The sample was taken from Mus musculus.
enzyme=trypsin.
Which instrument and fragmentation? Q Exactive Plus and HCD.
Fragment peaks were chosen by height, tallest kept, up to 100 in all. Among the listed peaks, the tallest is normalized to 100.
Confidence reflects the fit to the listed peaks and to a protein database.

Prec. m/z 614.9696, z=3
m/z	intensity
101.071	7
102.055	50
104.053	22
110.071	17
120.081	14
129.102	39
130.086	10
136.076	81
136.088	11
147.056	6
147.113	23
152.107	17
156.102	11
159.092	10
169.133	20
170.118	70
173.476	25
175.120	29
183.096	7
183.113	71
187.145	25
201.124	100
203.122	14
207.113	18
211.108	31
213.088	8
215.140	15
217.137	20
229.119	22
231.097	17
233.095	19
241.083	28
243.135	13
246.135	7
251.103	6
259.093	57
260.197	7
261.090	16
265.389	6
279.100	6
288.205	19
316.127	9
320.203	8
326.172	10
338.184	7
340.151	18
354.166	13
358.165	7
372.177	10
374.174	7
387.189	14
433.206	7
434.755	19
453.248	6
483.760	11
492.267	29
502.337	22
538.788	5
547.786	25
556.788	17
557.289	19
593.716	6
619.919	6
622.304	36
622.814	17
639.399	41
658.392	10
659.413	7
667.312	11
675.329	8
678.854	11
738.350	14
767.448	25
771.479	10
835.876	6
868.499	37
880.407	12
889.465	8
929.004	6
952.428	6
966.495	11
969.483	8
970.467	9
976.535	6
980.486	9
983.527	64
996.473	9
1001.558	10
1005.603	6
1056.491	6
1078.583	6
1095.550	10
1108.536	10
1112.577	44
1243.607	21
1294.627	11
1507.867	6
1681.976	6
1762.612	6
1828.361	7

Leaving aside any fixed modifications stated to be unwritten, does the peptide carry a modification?
Yes. What should be reported: hydroxyisobutyrylation on K12.

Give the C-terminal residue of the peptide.
Residue: arginine (R).

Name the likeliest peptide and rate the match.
{"EVEELMEDTQHK[hydroxyisobutyryl]LR": "90%"}

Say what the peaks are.
  201.124 a(2)
  983.527 y(7)
  259.093 internal EE
  102.055 a(1)
  1112.577 y(8)
  639.399 y(4)
  868.499 y(6)
  622.304 y(9)++
  211.108 b(2)-H2O
  175.120 y(1)
  492.267 y(7)++
  241.083 internal EE-H2O
  547.786 y(8)-H2O++
  767.448 y(5)
  229.119 b(2)
  104.053 imm(M)
  502.337 y(3)
  1243.607 y(9)
  434.755 y(6)++
  288.205 y(2)
  233.095 internal ME-CO
  557.289 y(8)++ iso1
  340.151 b(3)-H2O
  110.071 imm(H)
  231.097 internal EE-CO
  556.788 y(8)++
  261.090 internal ME
  215.140 internal EL-CO
  243.135 internal EL
  354.166 internal EEL-H2O
  483.760 y(7)-NH3++
  966.495 y(7)-NH3
  678.854 y(10)++
  1095.550 y(8)-NH3
  372.177 internal EEL
  320.203 y(4)++
  358.165 b(3)
  101.071 imm(Q)
  374.174 internal ELM

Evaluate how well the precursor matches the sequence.
The mass error is +2.2 ppm, as the calculated m/z is 614.9683.